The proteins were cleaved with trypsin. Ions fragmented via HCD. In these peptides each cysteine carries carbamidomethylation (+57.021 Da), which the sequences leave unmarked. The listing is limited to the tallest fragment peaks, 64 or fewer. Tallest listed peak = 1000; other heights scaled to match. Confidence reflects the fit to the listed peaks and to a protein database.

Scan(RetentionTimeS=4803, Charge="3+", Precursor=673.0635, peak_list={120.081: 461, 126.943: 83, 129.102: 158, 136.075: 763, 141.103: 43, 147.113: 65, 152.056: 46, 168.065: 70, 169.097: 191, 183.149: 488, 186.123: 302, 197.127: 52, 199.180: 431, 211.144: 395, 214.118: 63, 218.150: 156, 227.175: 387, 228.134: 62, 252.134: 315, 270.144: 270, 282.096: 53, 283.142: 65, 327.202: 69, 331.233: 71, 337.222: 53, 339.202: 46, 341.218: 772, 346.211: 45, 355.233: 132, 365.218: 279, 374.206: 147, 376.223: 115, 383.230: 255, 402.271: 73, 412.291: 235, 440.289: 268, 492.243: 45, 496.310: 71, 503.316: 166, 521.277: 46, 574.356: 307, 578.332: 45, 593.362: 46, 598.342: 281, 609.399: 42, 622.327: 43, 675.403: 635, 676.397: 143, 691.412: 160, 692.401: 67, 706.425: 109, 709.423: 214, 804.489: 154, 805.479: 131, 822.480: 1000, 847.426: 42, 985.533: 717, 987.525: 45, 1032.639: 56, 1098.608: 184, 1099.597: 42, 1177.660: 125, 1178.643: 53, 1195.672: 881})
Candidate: ILNVPATLPLYFTATALAK
How sure: 99%
Monoisotopic mass: 2016.1659 Da; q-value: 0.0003
Fragment matches: {"imm. F": 120.081, "y(1)-H2O": 129.102, "imm. Y": 136.075, "PA-CO internal": 141.103, "y(1)": 147.113, "PA internal": 169.097, "LP-CO internal": 183.149, "NV-CO internal": 186.123, "VP internal": 197.127, "a(2)": 199.180, "LP internal": 211.144, "NV internal": 214.118, "y(2)": 218.150, "b(2)": 227.175, "LN internal": 228.134, "PAT-H2O internal": 252.134, "PAT internal": 270.144, "LNV internal": 327.202, "y(3)": 331.233, "b(3)": 341.218, "PLY internal": 374.206, "PATL internal": 383.230, "y(4)": 402.271, "a(4)": 412.291, "b(4)": 440.289, "y(5)": 503.316, "PLYF internal": 521.277, "y(6)": 574.356, "PATLPL internal": 593.362, "y(11)++": 598.342, "PLYFT internal": 622.327, "y(7)": 675.403, "b(7)-H2O": 691.412, "b(7)-NH3": 692.401, "b(7)": 709.423, "b(8)-NH3": 805.479, "y(9)": 985.533, "b(10)": 1032.639, "y(10)": 1098.608, "y(11)-H2O": 1177.660, "y(11)-NH3": 1178.643, "y(11)": 1195.672}